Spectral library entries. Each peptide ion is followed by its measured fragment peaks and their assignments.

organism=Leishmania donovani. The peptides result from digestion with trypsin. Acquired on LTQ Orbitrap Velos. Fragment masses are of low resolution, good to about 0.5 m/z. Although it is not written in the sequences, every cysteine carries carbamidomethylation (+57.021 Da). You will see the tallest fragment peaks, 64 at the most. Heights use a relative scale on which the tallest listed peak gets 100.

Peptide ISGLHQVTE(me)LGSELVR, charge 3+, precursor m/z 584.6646
169.98 2
201.06 3 b2
221.14 3
227.09 2
240.24 3
245.09 2
274.09 6 y2
284.14 3
285.14 6
303.20 4
322.29 3
350.14 3
385.07 4
387.16 13 y3
457.12 3
464.32 2
471.21 2
472.21 5
476.36 5
481.34 3
488.37 4
490.44 3
500.34 2
516.33 12 y4
535.35 15
537.41 4
546.18 3
603.30 25 y5
612.38 2
622.32 2
632.26 4
634.41 9
636.43 4 b6
642.29 19 y6-H2O
660.31 100 y6
674.65 3
705.32 5
707.47 2
715.45 5
734.66 3
735.42 9 b7
738.89 3
742.43 2
755.54 9 y7-H2O
773.48 22 y7
781.34 5
782.43 12
790.28 3
798.08 3
808.74 3
818.56 4
836.33 7 b8
837.54 4
848.34 4
865.55 3
866.41 14
882.49 2
883.45 7
898.45 3 y8-H2O
916.40 4 y8
979.53 34 b9
981.59 7
1036.67 5
1551.66 7 y14
Match probability: 90%